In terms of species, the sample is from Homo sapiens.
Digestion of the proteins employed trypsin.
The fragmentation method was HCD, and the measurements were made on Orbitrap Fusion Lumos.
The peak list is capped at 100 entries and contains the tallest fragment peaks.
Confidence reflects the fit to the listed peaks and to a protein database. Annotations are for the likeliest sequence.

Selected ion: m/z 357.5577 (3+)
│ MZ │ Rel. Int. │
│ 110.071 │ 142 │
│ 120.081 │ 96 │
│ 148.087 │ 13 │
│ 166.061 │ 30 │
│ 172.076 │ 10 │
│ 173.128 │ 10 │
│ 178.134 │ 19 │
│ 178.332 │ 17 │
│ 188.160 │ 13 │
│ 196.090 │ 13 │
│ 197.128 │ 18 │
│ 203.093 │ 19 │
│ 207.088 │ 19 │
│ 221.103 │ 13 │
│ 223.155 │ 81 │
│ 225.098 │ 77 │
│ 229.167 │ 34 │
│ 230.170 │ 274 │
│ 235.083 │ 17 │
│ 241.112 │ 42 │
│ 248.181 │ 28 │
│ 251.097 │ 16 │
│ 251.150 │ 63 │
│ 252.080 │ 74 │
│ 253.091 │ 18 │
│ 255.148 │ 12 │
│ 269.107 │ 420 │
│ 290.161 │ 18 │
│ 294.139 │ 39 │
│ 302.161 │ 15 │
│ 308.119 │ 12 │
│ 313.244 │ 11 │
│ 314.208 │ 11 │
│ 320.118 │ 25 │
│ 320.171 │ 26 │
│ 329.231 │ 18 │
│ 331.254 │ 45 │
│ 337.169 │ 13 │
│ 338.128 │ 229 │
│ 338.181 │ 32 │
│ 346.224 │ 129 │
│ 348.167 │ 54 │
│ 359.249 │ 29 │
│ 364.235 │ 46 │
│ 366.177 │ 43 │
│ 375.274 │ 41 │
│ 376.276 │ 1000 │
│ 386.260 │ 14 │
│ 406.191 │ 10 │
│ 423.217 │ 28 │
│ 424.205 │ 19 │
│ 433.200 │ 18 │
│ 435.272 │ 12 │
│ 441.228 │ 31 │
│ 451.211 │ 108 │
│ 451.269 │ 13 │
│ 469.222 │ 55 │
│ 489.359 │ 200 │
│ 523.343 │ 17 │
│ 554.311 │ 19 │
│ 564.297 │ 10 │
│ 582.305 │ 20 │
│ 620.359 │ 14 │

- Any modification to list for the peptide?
  Yes, the peptide carries a TMT 6/10/11-plex tag on K7.

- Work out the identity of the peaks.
  - 110.071: imm H
- 207.088: internal HS-H2O
- 225.098: internal HS
- 230.170: cleaved tag
- 241.112: a2
- 251.097: b2-H2O
- 269.107: b2
- 314.208: internal SLL
- 320.171: internal HSL-H2O
- 338.128: b3-H2O
- 338.181: internal HSL
- 359.249: y1-NH3
- 376.276: y1
- 441.228: a4
- 451.211: b4-H2O
- 451.269: internal HSLL
- 469.222: b4
- 489.359: y2
- 554.311: a5
- 564.297: b5-H2O
- 582.305: b5

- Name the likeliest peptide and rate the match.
  1. MHSLLIK[TMT6plex] 95%

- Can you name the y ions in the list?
  y1 and y2.

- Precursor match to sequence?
  The calculated m/z is 357.5580, so the error is -0.8 ppm.